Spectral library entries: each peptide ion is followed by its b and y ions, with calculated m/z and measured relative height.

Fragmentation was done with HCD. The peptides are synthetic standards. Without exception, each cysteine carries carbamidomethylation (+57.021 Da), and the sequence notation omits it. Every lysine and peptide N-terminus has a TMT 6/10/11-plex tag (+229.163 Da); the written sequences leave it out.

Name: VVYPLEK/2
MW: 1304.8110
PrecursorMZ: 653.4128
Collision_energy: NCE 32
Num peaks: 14
329.239 100 b1
358.231 3 y4++
376.276 39 y1
428.307 89 b2
439.763 2 y5++
505.318 14 y2
591.370 70 b3
618.402 7 y3
688.423 2 b4
715.455 83 y4
801.507 2 b5
878.518 26 y5
930.550 4 b6
977.587 16 y6

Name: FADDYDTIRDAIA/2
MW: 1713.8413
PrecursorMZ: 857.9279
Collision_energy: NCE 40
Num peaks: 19
203.139 5 y2
377.239 48 b1
545.304 14 y5
563.303 61 b3
658.388 12 y6
663.830 6 b9++
678.330 100 b4
721.344 27 b10++
756.862 9 b11++
759.436 89 y7
813.404 8 b12++
841.393 19 b5
956.420 77 b6
1037.526 45 y9
1057.468 31 b7
1152.553 22 y10
1170.552 7 b8
1267.580 12 y11
1338.617 8 y12

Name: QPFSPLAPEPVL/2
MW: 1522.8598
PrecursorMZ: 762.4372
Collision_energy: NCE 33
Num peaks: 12
132.102 2 y1
231.170 8 y2
328.223 100 y3
358.229 28 b1
457.266 3 y4
554.318 26 y5
602.350 9 b3
625.356 5 y6
689.382 36 b4
899.519 34 b6
970.556 99 b7
1196.651 42 b9

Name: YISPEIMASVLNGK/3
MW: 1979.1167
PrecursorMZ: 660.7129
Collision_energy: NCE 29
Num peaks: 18
330.716 2 y4++
376.276 7 y1
380.250 1 y5++
393.234 1 b1
433.297 34 y2
506.318 3 b2
547.340 66 y3
593.350 7 b3
660.424 100 y4
759.493 8 y5
819.445 30 b5
846.525 12 y6
917.562 4 y7
932.529 43 b6
1063.570 5 b7
1134.607 4 b8
1221.639 3 b9
1320.707 2 b10

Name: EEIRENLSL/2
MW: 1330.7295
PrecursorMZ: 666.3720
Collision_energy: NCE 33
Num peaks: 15
132.102 8 y1
219.134 48 y2
332.218 5 y3
359.213 35 b1
379.224 22 b4++
443.745 30 b5++
488.255 75 b2
500.767 48 b6++
557.309 52 b7++
600.825 100 b8++
601.339 77 b3
731.405 10 y6
844.489 58 y7
973.531 22 y8
1113.610 5 b7

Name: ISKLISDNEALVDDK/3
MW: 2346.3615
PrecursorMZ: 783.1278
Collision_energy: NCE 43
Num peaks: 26
343.254 28 b1
376.276 100 y1
394.276 37 b3++
430.286 12 b2
450.818 34 b4++
491.303 46 y2
507.360 19 b5++
550.876 6 b6++
606.330 29 y3
608.389 48 b7++
665.411 24 b8++
705.398 20 y4
729.932 31 b9++
765.451 14 b10++
787.544 7 b3
818.482 8 y5
821.993 2 b11++
889.519 6 y6
900.628 5 b4
1013.712 3 b5
1018.562 1 y7
1100.744 1 b6
1132.605 2 y8
1215.771 3 b7
1329.814 1 b8
1334.664 1 y10

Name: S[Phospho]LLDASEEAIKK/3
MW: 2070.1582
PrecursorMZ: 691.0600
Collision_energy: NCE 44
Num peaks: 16
367.270 7 y2++
376.276 100 y1
397.169 20 b1
423.812 7 y3++
459.331 13 y4++
523.852 9 y5++
588.374 6 y6++
623.337 2 b3
631.890 6 y7++
667.408 8 y8++
724.922 3 y9++
733.534 15 y2
738.364 6 b4
781.464 4 y10++
846.618 3 y3
1448.836 2 y9

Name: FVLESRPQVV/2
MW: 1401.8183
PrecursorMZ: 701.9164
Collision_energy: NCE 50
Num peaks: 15
118.086 6 y1
217.155 3 y2
343.203 10 y6++
377.239 100 b1
442.266 12 y4
476.307 76 b2
481.287 2 b6++
589.391 35 b3
598.367 2 y5
685.399 12 y6
718.434 24 b4
805.466 6 b5
814.442 2 y7
927.526 4 y8
1026.594 2 y9

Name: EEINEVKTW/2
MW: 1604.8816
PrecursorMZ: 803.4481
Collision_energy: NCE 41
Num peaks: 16
205.097 2 y1
306.145 2 y2
359.213 50 b1
488.255 100 b2
601.339 31 b3
650.879 15 b7++
663.403 29 y3
701.403 5 b8++
715.382 42 b4
762.471 13 y4
844.425 73 b5
891.514 6 y5
943.493 26 b6
1005.557 8 y6
1118.641 5 y7
1247.683 5 y8

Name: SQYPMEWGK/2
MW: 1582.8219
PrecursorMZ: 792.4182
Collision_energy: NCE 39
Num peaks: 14
317.202 49 b1
376.276 51 y1
433.297 48 y2
445.261 100 b2
608.324 57 b3
619.377 45 y3
705.377 4 b4
748.419 16 y4
836.417 14 b5
879.460 7 y5
965.460 22 b6
976.512 50 y6
1139.576 7 y7
1151.539 3 b7

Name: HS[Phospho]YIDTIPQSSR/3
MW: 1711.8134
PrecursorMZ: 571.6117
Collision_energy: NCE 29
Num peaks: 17
175.119 6 y1
287.651 31 y5++
349.149 2 b3++
349.183 3 y3
367.229 2 b1
405.691 4 b4++
463.205 19 b5++
477.242 5 y4
513.728 13 b6++
574.294 100 y5
687.378 3 y6
697.291 1 b3
788.426 5 y7
810.375 3 b4
903.453 7 y8
925.402 2 b5
1026.449 2 b6

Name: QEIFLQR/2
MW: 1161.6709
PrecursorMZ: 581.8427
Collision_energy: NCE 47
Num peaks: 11
175.119 61 y1
303.178 7 y2
358.229 33 b1
416.262 6 y3
487.271 100 b2
563.330 7 y4
600.355 50 b3
676.414 9 y5
747.424 19 b4
805.457 3 y6
860.508 2 b5